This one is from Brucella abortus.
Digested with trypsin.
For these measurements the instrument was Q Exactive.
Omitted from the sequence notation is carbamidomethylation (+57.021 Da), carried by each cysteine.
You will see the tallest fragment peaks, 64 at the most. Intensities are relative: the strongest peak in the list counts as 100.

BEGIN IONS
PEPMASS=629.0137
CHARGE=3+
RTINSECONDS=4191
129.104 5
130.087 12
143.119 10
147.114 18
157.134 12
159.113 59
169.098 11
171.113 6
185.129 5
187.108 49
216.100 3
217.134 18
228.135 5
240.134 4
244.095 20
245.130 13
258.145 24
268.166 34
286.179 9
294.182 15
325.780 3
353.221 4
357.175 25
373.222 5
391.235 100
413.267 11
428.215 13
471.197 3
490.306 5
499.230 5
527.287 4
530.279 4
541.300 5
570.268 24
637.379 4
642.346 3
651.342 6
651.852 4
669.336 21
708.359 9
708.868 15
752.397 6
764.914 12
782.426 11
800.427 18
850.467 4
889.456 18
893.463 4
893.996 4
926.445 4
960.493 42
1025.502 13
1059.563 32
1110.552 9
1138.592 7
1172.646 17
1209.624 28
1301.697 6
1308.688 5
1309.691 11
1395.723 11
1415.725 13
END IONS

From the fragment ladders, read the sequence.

Since the precursor at m/z 629.0137 has charge 3+, its neutral mass is 1884.019 Da.

y series, C-terminal end first, starting from the mass of water plus a proton (19.018):
y1 147.114: +128.096 = K
y2 294.182: +147.068 = F
y3 391.235: +97.053 = P
y4 490.306: +99.071 = V
y5 637.379: +147.073 = F
y6 752.397: +115.018 = D
y7 889.456: +137.059 = H
y8 960.493: +71.037 = A
y9 1059.563: +99.070 = V
y10 1172.646: +113.083 = L/I
y11 1301.697: +129.051 = E
y12 1415.725: +114.028 = N
Difference between MH+ and the last y ion: 469.30 = a gap of unknown composition

The b series goes from the N-terminus, and its starting value is a proton (1.007):
b2 187.108: +186.101 = tentatively S + V, order unknown
b3 286.179: +99.071 = V
b 1395.723: +1109.544 = a gap of unknown composition

Given the precursor mass, the b ion at 286.179 and the y ion at 1415.725 break bonds that are 184.13 apart: tentatively A + L/I, order unknown

These singly charged ions give only part of the sequence: {186.101}V{184.13}NELVAHDFVPFK. L stands for leucine or isoleucine, which have the same mass.

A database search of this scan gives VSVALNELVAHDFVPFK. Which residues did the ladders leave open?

- VS: calculated 186.100, observed 186.101
- AL: calculated 184.121, observed 184.13
Its calculated mass is 1884.015 Da, and the precursor gives 1884.019.

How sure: 99%
Peak annotations:
147.114: y1 +K
294.182: y2 +F
391.235: y3 +P
490.306: y4 +V
637.379: y5 +F
752.397: y6 +D
889.456: y7 +H
960.493: y8 +A
1059.563: y9 +V
530.279: y9²⁺
1172.646: y10 +L
1301.697: y11 +E
651.342: y11²⁺
1415.725: y12 +N
708.359: y12²⁺
764.914: y13²⁺ +L
800.427: y14²⁺ +A
893.463: y16²⁺ +SV
187.108: b2 +VS
286.179: b3 +V
1395.723: b13
129.104: y1-H2O
130.087: y1-NH3
373.222: y3-H2O
642.346: y11-H2O²⁺
169.098: b2-H2O
268.166: b3-H2O
159.113: a2
143.119: internal-VA-CO
157.134: internal-AL-CO
171.113: internal-VA
185.129: internal-AL
216.100: internal-NE-CO
217.134: internal-PF-CO
228.135: internal-LN
240.134: internal-SVA-H2O
244.095: internal-NE
245.130: internal-PF
258.145: internal-SVA
357.175: internal-LNE
428.215: internal-ALNE
471.197: internal-AHDF
499.230: internal-HDFV